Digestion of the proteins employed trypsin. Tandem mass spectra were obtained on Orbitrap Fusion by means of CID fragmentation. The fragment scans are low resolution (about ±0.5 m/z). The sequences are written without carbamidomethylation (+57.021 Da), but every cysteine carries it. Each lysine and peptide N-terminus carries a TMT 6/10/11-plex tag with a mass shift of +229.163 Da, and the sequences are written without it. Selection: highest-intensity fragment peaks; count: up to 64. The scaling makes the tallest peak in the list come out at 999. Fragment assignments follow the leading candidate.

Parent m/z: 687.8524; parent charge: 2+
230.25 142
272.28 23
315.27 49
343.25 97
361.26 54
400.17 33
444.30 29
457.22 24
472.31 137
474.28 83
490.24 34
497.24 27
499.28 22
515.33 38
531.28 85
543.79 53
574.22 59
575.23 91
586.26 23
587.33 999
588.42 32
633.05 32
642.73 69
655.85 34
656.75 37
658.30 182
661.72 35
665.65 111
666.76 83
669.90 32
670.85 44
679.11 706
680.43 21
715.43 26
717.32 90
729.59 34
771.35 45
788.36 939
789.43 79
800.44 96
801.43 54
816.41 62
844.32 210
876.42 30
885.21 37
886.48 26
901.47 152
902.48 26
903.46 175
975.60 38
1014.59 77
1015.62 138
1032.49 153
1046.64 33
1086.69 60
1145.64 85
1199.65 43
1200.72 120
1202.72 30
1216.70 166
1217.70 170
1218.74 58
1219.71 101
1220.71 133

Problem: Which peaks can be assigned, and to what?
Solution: y4 (474.28); y5 (531.28); y6 (717.32); y7 (788.36); y8 (903.46); y9 (1032.49); b1 (343.25); b2 (472.31); b3 (587.33); b4 (658.30); b5 (844.32); b6 (901.47); b7 (1015.62); b8 (1086.69); b9 (1200.72); y4-NH3 (457.22); y7-NH3 (771.35); y8-NH3 (886.48); a1 (315.27); a2 (444.30); a5 (816.41); precursor-H2O^2 (679.11); b3 M+1 (588.42); y7 M+1 (789.43); b6 M+1 (902.48)

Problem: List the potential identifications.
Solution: LEDAWGNANR (confident, 99%)

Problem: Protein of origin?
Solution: Carbohydrate-binding family 6 protein (PAPYR_5416, A0ABQ8UME9), residues 618 to 627.

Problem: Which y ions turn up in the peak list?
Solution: y4, y5, y6, y7, y8 and y9.